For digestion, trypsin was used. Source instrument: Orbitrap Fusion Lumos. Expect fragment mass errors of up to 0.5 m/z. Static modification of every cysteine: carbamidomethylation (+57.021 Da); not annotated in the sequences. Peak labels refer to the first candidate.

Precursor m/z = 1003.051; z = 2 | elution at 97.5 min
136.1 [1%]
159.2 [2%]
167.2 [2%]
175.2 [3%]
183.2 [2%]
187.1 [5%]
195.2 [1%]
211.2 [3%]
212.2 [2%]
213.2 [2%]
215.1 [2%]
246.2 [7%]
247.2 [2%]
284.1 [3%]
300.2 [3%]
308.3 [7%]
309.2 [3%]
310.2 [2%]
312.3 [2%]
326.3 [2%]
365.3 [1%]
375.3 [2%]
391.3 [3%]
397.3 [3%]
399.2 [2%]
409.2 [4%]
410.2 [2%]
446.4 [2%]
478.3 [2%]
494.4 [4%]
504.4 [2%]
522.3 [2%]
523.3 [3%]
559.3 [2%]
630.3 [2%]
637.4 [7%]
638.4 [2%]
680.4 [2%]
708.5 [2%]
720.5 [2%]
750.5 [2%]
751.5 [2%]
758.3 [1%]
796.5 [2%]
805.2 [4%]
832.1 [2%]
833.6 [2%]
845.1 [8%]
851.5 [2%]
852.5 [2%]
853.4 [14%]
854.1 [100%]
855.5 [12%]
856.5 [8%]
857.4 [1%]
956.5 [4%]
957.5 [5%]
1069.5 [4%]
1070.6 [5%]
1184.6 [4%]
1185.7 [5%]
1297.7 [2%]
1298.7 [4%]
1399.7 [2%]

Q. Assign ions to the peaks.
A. 853.4 is y_16++, 855.5 is y_8, 856.5 is y_8 isotope, 246.2 is y_2, 187.1 is b_2, 1069.5 is y_10, 805.2 is y_15++, 956.5 is y_9, 494.4 is b_5, 1184.6 is y_11, 300.2 is b_3, 175.2 is y_1, 397.3 is b_4, 375.3 is y_3, 446.4 is y_4, 708.5 is b_7

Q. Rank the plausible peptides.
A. {"DALPPLTLDLTPQALAEAR": "99%"}